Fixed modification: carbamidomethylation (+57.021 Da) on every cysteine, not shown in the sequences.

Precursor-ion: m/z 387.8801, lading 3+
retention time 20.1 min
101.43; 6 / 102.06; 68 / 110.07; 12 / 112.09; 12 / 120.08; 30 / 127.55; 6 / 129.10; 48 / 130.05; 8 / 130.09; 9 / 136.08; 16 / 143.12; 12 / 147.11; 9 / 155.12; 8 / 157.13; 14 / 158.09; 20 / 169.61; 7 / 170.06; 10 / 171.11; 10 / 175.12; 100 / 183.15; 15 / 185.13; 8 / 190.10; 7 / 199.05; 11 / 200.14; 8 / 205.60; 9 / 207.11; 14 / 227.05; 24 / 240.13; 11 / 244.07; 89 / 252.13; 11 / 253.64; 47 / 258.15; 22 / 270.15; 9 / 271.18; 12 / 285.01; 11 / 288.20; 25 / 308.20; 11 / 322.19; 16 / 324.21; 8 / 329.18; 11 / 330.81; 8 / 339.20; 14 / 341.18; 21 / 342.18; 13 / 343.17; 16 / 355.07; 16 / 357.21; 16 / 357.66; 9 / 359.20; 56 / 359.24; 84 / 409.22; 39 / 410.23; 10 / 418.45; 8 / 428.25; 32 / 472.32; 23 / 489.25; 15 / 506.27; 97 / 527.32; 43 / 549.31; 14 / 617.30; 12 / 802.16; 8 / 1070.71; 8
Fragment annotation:
175.12	y1
322.19	y2
409.22	y3
506.27	y4
253.64	y4++
258.15	b2
357.21	b3
428.25	b4
527.32	b5
158.09	y1-NH3
489.25	y4-NH3
617.30	y5-H2O
240.13	b2-H2O
339.20	b3-H2O
410.23	b4-H2O
102.06	Imm-E
112.09	Imm-R-NH3
120.08	Imm-F
Likeliest peptide: KEVAVEPSFR
How sure: almost certain
Modified residues: none | Formula: C52H84N14O16 | Calculated monoisotopic mass: 1160.6190 Da | Bond coverage: 8 of 9 | Source protein: Heparin cofactor 2 (LOC106580206, A0A1S3NM66) | Species: Salmo salar

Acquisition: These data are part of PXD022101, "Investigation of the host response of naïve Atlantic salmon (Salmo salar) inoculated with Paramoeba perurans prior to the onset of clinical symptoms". In terms of species, the sample is from Salmo salar. Experimental condition: material: blood serum. The digestion used trypsin. Precursors were fragmented using HCD; instrument: Q Exactive.